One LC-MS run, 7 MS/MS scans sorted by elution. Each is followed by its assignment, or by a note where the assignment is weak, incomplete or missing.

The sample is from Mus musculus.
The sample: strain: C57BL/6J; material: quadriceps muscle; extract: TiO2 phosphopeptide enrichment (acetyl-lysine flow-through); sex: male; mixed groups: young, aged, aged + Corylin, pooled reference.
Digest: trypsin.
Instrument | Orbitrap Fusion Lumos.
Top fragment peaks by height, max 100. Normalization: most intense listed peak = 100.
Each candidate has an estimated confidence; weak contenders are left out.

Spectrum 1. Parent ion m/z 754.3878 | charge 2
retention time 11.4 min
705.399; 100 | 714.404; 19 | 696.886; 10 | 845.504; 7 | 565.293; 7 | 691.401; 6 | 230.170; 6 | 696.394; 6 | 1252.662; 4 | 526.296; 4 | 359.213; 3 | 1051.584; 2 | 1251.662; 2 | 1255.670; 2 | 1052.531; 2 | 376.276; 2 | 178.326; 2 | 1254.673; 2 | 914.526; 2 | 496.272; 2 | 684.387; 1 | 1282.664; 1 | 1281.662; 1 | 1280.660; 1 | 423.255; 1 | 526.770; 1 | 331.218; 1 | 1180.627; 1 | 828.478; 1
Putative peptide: (tmt)-EHS(ph)PSREK(tmt)
Confidence: 0.99
Not ruled out: none
Modified residues: a TMT 6/10/11-plex tag on the N-terminus, phosphorylation on S3 and a TMT 6/10/11-plex tag on K8 | Precursor mass error: +0.9 ppm | Neutral mass: 1506.761 Da | Order taken from the database: P4-E7
Annotation: intact tag = 230.17; a1 = 331.22; b1 = 359.21; y1 = 376.28; y5^2 = 423.26; b2 = 496.27; y7-98^2 = 526.30; b3-98 = 565.29; prec-98^2 = 705.40; y5-17 = 828.48; y5 = 845.50; y6-98 = 914.53; y7-98 = 1051.58

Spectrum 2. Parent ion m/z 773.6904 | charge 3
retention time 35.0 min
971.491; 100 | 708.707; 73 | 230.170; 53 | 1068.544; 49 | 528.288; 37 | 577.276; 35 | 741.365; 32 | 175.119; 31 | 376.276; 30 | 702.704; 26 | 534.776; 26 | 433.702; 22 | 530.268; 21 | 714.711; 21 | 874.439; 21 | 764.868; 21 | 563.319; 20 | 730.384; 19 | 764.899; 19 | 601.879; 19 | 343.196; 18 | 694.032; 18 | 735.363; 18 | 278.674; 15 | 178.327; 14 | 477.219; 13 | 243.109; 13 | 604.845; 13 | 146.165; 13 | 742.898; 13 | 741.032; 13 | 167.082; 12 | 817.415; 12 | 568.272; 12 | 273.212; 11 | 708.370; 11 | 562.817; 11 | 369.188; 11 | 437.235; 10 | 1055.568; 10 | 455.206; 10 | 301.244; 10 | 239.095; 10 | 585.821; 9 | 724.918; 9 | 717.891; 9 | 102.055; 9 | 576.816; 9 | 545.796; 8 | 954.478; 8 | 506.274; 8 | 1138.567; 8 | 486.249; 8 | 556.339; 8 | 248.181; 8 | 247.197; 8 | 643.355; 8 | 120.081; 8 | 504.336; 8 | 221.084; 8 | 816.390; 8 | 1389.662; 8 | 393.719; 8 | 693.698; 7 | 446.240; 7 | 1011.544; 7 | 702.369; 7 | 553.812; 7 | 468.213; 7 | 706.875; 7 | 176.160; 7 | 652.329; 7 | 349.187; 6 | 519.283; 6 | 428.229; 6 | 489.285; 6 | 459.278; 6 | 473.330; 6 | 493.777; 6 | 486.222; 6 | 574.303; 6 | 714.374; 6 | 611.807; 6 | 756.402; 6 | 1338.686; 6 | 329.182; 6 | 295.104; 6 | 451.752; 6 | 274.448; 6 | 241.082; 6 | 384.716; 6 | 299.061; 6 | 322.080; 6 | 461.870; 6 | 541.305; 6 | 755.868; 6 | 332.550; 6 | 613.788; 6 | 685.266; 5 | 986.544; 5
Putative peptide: (tmt)-RTS(ph)ETSIS(ph)PPGSSIGSPNR
Confidence: 0.80
Not ruled out: (tmt)-RT(ph)SETSIS(ph)PPGSSIGSPNR, probability 0.20
The doubt is over which residue is modified.
Neutral mass: 2318.049 Da
Annotation (best match): Imm-E = 102.06; y1 = 175.12; intact tag = 230.17; b3-98^2 = 278.67; b4-98^2 = 343.20; y3-17 = 369.19; b5-98^2 = 393.72; b5-18^2 = 433.70; b6-98^2 = 437.24; b6-18^2 = 477.22; b6^2 = 486.22; y10^2 = 486.25; b7-98^2 = 493.78; y5 = 530.27; y11^2 = 534.78; b3-98 = 556.34; b8-98^2 = 577.28; y6 = 643.36; y7 = 730.38; prec-98^3 = 741.03; prec-98^3 13C = 741.37; y8 = 817.42; y9 = 874.44; y10 = 971.49; b7-98 = 986.54; y11 = 1068.54

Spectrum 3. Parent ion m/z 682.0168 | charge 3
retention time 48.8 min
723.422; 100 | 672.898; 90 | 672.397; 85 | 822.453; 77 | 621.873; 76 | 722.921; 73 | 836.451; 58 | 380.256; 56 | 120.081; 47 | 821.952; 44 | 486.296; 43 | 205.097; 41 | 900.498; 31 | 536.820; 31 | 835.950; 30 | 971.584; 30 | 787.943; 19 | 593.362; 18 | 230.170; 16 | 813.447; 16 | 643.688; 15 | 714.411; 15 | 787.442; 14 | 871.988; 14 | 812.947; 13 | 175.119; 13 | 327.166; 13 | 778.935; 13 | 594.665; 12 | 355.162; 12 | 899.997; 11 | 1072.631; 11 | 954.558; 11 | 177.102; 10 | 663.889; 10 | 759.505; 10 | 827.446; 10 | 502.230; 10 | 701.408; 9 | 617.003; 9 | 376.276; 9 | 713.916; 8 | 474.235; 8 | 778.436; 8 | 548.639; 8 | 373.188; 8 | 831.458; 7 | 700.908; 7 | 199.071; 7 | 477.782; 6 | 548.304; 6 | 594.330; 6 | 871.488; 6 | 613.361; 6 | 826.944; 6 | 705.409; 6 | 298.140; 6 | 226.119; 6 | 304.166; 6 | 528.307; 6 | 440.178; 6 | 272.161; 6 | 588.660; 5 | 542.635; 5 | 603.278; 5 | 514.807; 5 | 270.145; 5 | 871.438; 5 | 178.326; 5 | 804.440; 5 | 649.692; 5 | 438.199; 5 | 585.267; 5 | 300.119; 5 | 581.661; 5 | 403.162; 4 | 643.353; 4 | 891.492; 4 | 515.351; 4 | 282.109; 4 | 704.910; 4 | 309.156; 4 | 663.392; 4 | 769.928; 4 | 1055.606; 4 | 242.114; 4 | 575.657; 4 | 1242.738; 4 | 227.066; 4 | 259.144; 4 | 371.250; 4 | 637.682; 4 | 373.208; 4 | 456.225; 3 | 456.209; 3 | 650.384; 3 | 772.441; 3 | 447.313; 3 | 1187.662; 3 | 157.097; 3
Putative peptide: (tmt)-TDPAK(tmt)TLGTS(ph)LC(mmts)PR
Confidence: 0.50
Not ruled out: (tmt)-TDPAK(tmt)TLGT(ph)SLC(mmts)PR, probability 0.15; another sequence or form, probability 0.35
The doubt is over which residue is modified.
Neutral mass: 2043.029 Da
Annotation (best match): y1 = 175.12; intact tag = 230.17; int(TLG) = 272.16; int(TLGT) = 373.21; b5-17^2 = 477.78; b5^2 = 486.30; b6-17^2 = 528.31; b6^2 = 536.82; b7^2 = 593.36; b8-17^2 = 613.36; b8^2 = 621.87; b9-18^2 = 663.39; b9-17^2 = 663.89; b9^2 = 672.40; b9^2 13C = 672.90; b5-17 = 954.56; b5 = 971.58; b6-17 = 1055.61; b6 = 1072.63; b8 = 1242.74

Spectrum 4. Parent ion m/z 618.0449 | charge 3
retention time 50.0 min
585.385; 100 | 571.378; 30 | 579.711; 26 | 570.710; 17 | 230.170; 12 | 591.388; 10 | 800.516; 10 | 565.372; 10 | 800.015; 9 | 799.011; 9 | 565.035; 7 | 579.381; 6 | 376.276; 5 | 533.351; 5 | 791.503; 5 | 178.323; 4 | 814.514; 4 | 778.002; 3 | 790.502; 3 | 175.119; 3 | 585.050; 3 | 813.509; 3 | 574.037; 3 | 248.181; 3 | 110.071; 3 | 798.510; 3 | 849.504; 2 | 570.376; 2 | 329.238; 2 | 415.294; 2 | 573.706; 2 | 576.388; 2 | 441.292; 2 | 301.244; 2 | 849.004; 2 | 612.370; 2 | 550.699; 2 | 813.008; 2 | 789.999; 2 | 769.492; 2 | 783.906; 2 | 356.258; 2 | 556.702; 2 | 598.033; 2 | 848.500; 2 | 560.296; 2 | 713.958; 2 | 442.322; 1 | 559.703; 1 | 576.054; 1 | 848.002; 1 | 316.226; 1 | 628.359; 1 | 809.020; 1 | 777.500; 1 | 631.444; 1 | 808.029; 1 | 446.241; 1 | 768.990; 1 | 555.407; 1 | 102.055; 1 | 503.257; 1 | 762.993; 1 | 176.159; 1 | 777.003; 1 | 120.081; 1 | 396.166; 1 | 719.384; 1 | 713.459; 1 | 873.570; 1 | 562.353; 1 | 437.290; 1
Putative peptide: (tmt)-VILRTS(ph)LEVK(tmt)R
Confidence: 0.65
Not ruled out: (tmt)-VILRT(ph)SLEVK(tmt)R, probability 0.30
The doubt is over which residue is modified.
Neutral mass: 1851.113 Da
Annotation (best match): Imm-E = 102.06; y1 = 175.12; intact tag = 230.17; a1 = 301.24; y3^2 = 316.23; b1 = 329.24; b4^2 = 356.26; y5^2 = 437.29; b6-98^2 = 441.29; b2 = 442.32; b3 = 555.41; b8-98^2 = 562.35; prec-98^3 = 585.39; prec-17^3 = 612.37; y3 = 631.44; y10-98^2 = 713.46; y10-98^2 13C = 713.96; y5 = 873.57

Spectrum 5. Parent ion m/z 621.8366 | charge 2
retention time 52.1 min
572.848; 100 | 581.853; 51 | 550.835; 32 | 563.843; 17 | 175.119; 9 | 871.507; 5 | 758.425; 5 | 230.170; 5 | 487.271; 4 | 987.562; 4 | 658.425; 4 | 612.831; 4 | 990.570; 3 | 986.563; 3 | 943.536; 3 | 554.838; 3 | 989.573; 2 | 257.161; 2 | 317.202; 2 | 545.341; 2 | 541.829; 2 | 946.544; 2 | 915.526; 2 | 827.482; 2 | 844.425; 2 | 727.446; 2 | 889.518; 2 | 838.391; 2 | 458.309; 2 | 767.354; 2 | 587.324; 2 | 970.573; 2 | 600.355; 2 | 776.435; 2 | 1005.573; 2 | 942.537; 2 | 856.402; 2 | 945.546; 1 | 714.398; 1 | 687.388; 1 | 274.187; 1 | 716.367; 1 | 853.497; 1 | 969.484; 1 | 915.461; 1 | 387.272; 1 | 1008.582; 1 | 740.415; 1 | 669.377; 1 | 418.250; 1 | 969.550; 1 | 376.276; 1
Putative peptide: (tmt)-STS(ph)LSALVR
Confidence: 0.98
Not ruled out: none
Modified residues: a TMT 6/10/11-plex tag on the N-terminus and phosphorylation on S3 | Precursor mass error: +0.2 ppm | Neutral mass: 1241.659 Da | Order taken from the database: none
Annotation: y1 = 175.12; intact tag = 230.17; y2-17 = 257.16; y2 = 274.19; b1 = 317.20; y3 = 387.27; b2 = 418.25; y4 = 458.31; b3-98 = 487.27; y5 = 545.34; prec-98^2 = 572.85; b4-98 = 600.36; prec-18^2 = 612.83; y6 = 658.43; b5-98 = 687.39; y7-98 = 727.45; b6-98 = 758.43; b5-18 = 767.35; b6-18 = 838.39; b6 = 856.40; b7-98 = 871.51; b7 = 969.48; b8-98 = 970.57

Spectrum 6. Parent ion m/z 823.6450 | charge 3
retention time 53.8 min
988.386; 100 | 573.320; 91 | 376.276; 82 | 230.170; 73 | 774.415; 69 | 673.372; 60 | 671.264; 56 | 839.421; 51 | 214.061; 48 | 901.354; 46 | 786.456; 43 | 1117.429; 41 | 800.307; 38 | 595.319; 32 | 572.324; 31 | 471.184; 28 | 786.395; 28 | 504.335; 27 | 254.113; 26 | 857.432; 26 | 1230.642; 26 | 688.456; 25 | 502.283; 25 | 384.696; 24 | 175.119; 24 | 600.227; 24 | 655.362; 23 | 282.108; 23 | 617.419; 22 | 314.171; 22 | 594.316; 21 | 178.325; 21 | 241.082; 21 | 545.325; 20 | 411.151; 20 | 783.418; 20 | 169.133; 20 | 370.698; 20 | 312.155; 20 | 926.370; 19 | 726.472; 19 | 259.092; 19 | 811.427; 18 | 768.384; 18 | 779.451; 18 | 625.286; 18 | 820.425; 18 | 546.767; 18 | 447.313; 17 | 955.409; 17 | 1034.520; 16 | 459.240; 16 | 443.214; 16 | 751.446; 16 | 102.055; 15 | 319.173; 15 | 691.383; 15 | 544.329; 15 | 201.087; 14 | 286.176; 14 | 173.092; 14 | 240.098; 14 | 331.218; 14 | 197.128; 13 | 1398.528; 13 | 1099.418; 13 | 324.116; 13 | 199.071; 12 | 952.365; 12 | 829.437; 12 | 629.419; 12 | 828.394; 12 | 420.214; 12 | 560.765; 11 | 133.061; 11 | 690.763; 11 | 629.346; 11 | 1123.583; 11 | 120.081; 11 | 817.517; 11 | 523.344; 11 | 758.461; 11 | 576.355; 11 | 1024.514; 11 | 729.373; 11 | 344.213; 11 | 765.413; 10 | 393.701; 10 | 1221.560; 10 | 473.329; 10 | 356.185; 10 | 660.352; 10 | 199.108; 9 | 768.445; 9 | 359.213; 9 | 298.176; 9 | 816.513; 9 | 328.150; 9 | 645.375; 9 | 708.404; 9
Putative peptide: (tmt)-NTGASS(ph)GATS(ph)EESTEAEFC(mmts)R
Confidence: 0.75
Not ruled out: (tmt)-NTGASS(ph)GAT(ph)SEESTEAEFC(mmts)R, probability 0.20
The doubt is over which residue is modified.
Neutral mass: 2467.913 Da
Annotation (best match): Imm-E = 102.06; Imm-F = 120.08; y1 = 175.12; intact tag = 230.17; y2 = 324.12; b1 = 344.21; y3 = 471.18; b3 = 502.28; a4 = 545.33; b4 = 573.32; y4 = 600.23; b5 = 660.35; y5 = 671.26; b6-98 = 729.37; b7-98 = 786.40; y6 = 800.31; b8-98 = 857.43; y7 = 901.35; b8 = 955.41; y8 = 988.39; y9-18 = 1099.42; y9 = 1117.43

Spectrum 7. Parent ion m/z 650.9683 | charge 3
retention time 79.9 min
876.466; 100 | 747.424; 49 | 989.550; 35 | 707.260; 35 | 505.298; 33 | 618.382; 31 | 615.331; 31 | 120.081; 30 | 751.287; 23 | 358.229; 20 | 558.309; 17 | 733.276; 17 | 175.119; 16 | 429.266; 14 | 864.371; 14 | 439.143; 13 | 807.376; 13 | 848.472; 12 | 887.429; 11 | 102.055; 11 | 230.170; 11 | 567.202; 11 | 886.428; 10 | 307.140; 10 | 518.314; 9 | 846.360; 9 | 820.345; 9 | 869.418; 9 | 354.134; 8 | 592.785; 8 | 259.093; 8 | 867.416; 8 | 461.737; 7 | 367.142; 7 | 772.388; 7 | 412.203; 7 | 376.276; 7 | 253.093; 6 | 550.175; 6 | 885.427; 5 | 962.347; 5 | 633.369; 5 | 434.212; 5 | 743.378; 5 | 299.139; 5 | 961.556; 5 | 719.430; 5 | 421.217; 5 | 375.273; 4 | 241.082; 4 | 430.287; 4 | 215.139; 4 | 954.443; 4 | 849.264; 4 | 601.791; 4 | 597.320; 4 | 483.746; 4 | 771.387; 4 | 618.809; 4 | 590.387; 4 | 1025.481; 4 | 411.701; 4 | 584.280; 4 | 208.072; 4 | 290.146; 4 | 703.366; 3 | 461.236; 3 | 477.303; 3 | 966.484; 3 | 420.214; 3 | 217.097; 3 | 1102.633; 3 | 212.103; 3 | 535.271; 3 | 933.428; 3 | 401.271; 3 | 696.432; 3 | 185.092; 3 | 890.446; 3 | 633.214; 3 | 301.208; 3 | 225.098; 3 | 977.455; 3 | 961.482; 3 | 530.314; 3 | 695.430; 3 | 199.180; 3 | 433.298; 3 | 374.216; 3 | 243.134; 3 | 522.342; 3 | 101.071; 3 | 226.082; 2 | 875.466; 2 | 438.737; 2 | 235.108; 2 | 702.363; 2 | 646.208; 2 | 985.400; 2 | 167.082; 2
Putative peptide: (tmt)-QFLEELLTT(ph)QC(mmts)DR
Confidence: 0.65
Not ruled out: (tmt)-QFLEELLT(ph)TQC(mmts)DR, probability 0.35
The doubt is over which residue is modified.
Neutral mass: 1949.883 Da
Annotation (best match): Imm-Q = 101.07; Imm-E = 102.06; Imm-F = 120.08; y1 = 175.12; int(LT) = 215.14; intact tag = 230.17; int(EE-18) = 241.08; int(LE) = 243.13; int(EE) = 259.09; y2 = 290.15; b1 = 358.23; y3 = 439.14; a2 = 477.30; b2 = 505.30; y4-17 = 550.18; y4 = 567.20; a3 = 590.39; b3 = 618.38; a4 = 719.43; b4 = 747.42; y6-98 = 751.29; a5 = 848.47; y6 = 849.26; y7-98 = 864.37; b5 = 876.47; a6 = 961.56; y7 = 962.35; y8-98 = 977.46; b6 = 989.55; b7 = 1102.63